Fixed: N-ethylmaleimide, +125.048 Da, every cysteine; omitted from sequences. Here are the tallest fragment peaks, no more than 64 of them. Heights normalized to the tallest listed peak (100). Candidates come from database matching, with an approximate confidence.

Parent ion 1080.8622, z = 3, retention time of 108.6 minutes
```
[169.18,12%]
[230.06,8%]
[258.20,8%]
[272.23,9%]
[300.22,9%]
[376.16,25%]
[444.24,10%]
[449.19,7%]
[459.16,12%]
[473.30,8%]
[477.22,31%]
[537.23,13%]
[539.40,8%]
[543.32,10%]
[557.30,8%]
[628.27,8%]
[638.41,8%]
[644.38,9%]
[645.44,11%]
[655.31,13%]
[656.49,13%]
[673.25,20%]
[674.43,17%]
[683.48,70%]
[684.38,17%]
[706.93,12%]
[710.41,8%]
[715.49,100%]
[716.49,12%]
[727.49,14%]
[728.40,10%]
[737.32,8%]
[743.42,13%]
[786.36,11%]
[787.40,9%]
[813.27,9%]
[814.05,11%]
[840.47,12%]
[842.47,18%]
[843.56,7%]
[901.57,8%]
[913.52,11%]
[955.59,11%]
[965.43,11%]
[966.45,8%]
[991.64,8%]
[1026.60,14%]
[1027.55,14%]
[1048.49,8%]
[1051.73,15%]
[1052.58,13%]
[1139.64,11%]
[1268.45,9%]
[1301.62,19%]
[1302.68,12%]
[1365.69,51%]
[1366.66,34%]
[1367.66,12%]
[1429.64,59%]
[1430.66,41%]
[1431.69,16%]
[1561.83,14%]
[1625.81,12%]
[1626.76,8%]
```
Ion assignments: 537.23 (y(4)), 737.32 (y(6) +TV), 965.43 (y(8) +NN), 638.41 (y(10) 2+ +YM[Oxidation]), 1429.64 (y(12) +PG), 715.49 (y(12) 2+), 1625.81 (y(14) +PV), 813.27 (y(14) 2+), 1051.73 (y(18) 2+), 300.22 (b(2) +WI), 644.38 (b(5) +DTQ), 743.42 (b(6) +V), 842.47 (b(7) +V), 955.59 (b(8) +L), 1026.60 (b(9) +A), 1139.64 (b(10) +L), 272.23 (a(2)), 843.56 (b(7) isotope), 966.45 (y(8) isotope), 1430.66 (y(12) isotope), 1626.76 (y(14) isotope)
Potential peptides: {"WIDTQVVLALPYDTPVPGYM[Oxidation]NNTVNTM[Oxidation]R": "probable, 90%"}
Modified residues: oxidation on M20 and oxidation on M27; Molecular formula: C144H222N36O45S2; Precursor error: +0.5 ppm; Backbone bonds with an ion: 13 of 27; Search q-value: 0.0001; Protein's organism: Homo sapiens

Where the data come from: The study's record names Homo sapiens and Mus musculus. The study asks whether disrupting selenocysteine metabolism upstream of GPX4 drives oxidative cell death, measuring protein S-cysteinylation. PSTK-knockout human HT-1080 cells and Txnrd1-knockout mouse Pfa1 cells were treated with or without buthionine sulfoximine to deplete glutathione, in the presence of liproxstatin-1, and cysteinylated, NEM-capped and unmodified cysteines were quantified in the same run. Experimental condition: extract: in-gel tryptic digest. Enzymatic digestion was performed using trypsin. Mass spectrometer Orbitrap Fusion Lumos, fragmentation HCD. Fragment tolerance: 0.5 m/z.